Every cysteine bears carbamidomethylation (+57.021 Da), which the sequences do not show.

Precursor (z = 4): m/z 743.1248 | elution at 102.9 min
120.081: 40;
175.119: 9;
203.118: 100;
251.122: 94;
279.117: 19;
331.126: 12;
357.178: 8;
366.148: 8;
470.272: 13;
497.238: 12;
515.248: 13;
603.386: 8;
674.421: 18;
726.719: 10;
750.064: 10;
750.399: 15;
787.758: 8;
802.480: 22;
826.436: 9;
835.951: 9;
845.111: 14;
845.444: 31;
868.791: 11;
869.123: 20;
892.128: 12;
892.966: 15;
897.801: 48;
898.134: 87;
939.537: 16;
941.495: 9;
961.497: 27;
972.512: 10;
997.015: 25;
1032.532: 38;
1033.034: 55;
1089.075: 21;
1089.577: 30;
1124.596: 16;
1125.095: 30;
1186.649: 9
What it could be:
  FMSAGDLAIAAHDALTTSEQHQATTILR [99%]
Chemical formula: C127H205N37O43S
Explained intensity: 81%
Protein: Serine/threonine-protein kinase PknD (pknD, P9WI79)
Protein positions: 262-289
Taxon: Mycobacterium tuberculosis
Assignments: [(175.119, "y1"), (603.386, "y5"), (674.421, "y6"), (802.480, "y7"), (939.537, "y8"), (470.272, "y8^2"), (892.966, "y16^2"), (961.497, "y17^2"), (997.015, "y18^2"), (1032.532, "y19^2"), (1089.075, "y20^2"), (1124.596, "y21^2"), (750.064, "y21^3"), (787.758, "y22^3"), (845.111, "y24^3"), (868.791, "y25^3"), (897.801, "y26^3"), (279.117, "b2"), (366.148, "b3"), (826.436, "y15-18^2"), (251.122, "a2"), (331.126, "int. SAGD"), (357.178, "int. AGDL"), (120.081, "imm. F"), (750.399, "y21^3 M+1"), (845.444, "y24^3 M+1"), (869.123, "y25^3 M+1"), (898.134, "y26^3 M+1"), (1033.034, "y19^2 M+1"), (1089.577, "y20^2 M+1"), (1125.095, "y21^2 M+1")]

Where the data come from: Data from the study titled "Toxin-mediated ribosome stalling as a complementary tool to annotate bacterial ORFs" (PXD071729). Sample from Mycobacterium tuberculosis H37Rv. The digesting enzyme was trypsin. Instrument = Orbitrap Eclipse.